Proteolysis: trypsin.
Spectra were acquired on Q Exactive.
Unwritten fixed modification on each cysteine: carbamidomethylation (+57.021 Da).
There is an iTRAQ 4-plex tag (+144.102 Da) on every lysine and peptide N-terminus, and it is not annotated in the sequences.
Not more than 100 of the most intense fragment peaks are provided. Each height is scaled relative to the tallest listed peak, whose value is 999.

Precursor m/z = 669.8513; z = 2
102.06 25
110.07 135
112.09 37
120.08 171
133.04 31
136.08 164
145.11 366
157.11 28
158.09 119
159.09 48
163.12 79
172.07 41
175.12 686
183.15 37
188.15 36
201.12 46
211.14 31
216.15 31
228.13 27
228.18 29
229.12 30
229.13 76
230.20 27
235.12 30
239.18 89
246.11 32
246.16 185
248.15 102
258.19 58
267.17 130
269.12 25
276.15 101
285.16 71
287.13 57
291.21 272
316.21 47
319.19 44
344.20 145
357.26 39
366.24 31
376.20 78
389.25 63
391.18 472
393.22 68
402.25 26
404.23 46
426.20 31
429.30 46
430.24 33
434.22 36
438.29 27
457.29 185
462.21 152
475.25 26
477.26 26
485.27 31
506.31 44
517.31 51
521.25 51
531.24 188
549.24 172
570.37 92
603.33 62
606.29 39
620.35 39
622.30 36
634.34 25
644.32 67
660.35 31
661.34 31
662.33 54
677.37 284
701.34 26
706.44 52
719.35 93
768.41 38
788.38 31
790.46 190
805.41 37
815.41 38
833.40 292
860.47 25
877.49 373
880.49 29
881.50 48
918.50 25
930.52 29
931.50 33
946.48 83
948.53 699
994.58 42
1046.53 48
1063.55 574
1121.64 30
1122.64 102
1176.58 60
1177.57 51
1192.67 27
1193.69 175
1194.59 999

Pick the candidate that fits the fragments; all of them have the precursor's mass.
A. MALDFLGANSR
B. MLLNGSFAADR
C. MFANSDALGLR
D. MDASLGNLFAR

D

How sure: very high, 99%
Peak identities: 948.53 y9; 175.12 y1; 1063.55 y10; 391.18 b2; 877.49 y8; 145.11 intact tag; 833.40 b7; 677.37 y6; 790.46 y7; 531.24 b4-H2O; 246.16 y2; 549.24 b4; 120.08 imm(F); 462.21 b3; 158.09 y1-NH3; 248.15 a1; 276.15 b1; 719.35 b6; 946.48 b8; 376.20 y3-NH3; 229.13 y2-NH3; 285.16 int(LGN); 393.22 y3; 644.32 b5-H2O; 603.33 y5-NH3; 662.33 b5; 521.25 a4; 1046.53 y10-NH3; 201.12 int(SL); 506.31 y4; 172.07 int(GN); 620.35 y5; 112.09 imm(R-NH3); 805.41 a7; 434.22 a3; 430.24 y8-H2O++; 931.50 y9-NH3; 660.35 y6-NH3; 661.34 p-NH3++; 930.52 y9-H2O; 157.11 y1-H2O; 228.13 int(NL); 701.34 b6-H2O; 860.47 y8-NH3; 634.34 a5